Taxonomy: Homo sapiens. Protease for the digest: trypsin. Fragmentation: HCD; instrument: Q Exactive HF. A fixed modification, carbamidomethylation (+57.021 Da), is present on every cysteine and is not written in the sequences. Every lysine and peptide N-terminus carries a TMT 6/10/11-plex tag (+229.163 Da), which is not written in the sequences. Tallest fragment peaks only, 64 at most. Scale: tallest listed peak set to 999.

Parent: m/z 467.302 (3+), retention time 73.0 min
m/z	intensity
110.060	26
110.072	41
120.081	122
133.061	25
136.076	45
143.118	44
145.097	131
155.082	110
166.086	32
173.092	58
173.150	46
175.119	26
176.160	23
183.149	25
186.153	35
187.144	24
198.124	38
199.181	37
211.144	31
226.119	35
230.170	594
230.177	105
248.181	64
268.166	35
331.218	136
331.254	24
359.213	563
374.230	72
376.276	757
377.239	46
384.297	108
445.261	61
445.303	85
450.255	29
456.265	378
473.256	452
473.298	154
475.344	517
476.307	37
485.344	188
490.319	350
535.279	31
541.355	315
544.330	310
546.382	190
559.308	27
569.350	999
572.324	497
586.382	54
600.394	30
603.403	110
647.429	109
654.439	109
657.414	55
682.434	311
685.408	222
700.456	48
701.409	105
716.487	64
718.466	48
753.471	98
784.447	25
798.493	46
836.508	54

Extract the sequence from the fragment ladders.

The 3+ precursor at m/z 467.302 corresponds to a neutral mass of 1398.884 Da.

The y series is read from the C-terminus and starts from water plus a proton (19.018):
y1 376.276: +357.258 = K(+229.16)
y2 475.344: +99.068 = V
y3 546.382: +71.038 = A
y4 647.429: +101.047 = T
y5 718.466: +71.037 = A
Step from the last y ion to MH+: 681.43 = an unassigned stretch

b series from the N-terminal end, starting value H+ (1.007):
b1 359.213: +358.206 = E with the terminal +229.16
b2 456.265: +97.052 = P
b3 569.350: +113.085 = L/I
b4 682.434: +113.084 = L/I
b5 753.471: +71.037 = A

The matched peptide reads EPLIATAVK and has a calculated mass of 1398.885 Da. Telling L from I takes more than these masses.

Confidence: 99%
Fragment annotation: 145.097 [AT-CO internal] | 155.082 [AT-H2O internal] | 173.092 [AT internal] | 183.149 [PL-CO internal] | 211.144 [PL internal] | 230.170 [intact tag] | 331.218 [a1] | 359.213 [b1] | 376.276 [y1] | 456.265 [b2] | 475.344 [y2] | 541.355 [a3] | 546.382 [y3] | 569.350 [b3] | 647.429 [y4] | 654.439 [a4] | 682.434 [b4] | 700.456 [y5-H2O] | 718.466 [y5] | 753.471 [b5] | 836.508 [b6-H2O]